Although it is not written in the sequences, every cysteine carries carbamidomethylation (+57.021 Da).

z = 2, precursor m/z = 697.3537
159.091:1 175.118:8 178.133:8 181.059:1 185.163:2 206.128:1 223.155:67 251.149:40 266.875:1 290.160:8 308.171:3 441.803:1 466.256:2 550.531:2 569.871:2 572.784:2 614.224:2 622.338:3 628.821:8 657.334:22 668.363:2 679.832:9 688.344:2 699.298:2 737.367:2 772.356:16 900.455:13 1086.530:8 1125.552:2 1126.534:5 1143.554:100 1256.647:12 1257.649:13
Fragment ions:
y1 175.118
y5 657.334
y6 772.356
y7 900.455
y8 1086.530
y9 1143.554
y10 1256.647
y10^2 628.821
b2 251.149
b3 308.171
b5 622.338
b6 737.367
y9-18 1125.552
y9-17 1126.534
b3-18 290.160
a2 223.155
parent-18^2 688.344
W immonium 159.091
y10 iso1 1257.649
Interpretation: HIGWKDFTAYR, 0.99
Mods: none; Molecular formula: C66H92N18O16; Calculated mass: 1392.6939 Da; Error: -0.7 ppm; Bonds covered: 7 of 10; Taxon: Homo sapiens

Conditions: The sample was sourced from Homo sapiens. Experimental condition: material: monocyte culture supernatant (secretome); method: SDS-PAGE in-gel digest, nanoLC-MS/MS Q Exactive HCD, label-free. Enzymatic digestion was performed using trypsin. Fragmentation type: HCD.